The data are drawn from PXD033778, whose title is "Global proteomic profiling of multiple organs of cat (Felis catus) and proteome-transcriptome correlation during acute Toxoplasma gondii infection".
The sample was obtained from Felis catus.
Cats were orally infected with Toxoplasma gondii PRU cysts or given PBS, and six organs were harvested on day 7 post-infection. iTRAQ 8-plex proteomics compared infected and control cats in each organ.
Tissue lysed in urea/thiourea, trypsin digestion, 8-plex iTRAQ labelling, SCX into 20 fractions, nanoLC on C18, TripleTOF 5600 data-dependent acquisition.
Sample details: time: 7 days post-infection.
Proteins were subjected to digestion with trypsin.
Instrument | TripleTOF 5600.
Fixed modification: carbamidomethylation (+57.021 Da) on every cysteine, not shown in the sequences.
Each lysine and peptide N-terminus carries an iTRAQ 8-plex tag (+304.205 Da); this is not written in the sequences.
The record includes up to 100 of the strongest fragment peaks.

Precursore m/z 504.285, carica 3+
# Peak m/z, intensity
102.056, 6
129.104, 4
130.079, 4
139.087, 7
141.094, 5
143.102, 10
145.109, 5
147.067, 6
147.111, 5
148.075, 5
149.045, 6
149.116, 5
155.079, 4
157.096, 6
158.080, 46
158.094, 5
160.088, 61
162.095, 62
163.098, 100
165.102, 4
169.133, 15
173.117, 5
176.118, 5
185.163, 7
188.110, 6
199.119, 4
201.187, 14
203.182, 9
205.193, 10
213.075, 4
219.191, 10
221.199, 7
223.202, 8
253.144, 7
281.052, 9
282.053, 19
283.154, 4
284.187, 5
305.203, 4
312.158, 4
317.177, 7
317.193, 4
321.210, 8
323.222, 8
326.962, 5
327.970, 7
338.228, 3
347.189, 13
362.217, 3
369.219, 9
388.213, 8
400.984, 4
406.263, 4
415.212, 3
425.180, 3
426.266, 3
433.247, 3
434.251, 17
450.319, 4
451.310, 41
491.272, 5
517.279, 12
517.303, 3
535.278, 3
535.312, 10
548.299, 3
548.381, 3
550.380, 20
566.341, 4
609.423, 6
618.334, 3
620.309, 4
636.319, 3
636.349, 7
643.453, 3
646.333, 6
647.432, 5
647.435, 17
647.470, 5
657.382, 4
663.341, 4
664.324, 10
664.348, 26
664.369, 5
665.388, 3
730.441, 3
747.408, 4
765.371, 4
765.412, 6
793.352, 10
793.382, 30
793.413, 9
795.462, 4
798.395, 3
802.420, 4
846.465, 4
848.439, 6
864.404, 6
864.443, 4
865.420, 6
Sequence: ETEEAPVK
Match confidence: 99%
Share of listed intensity explained: 21%
Protein: Microtubule-associated protein (MAP4, A0ABI8AQJ9)
Location: 314-321
Peaks accounted for: a1 (406.263), b1 (434.251), y1 (451.310), b2-H2O (517.279), b2 (535.312), y2 (550.380), a3 (636.349), b3-H2O (646.333), y3 (647.435), b3 (664.348), b4 (793.382), b5 (864.404)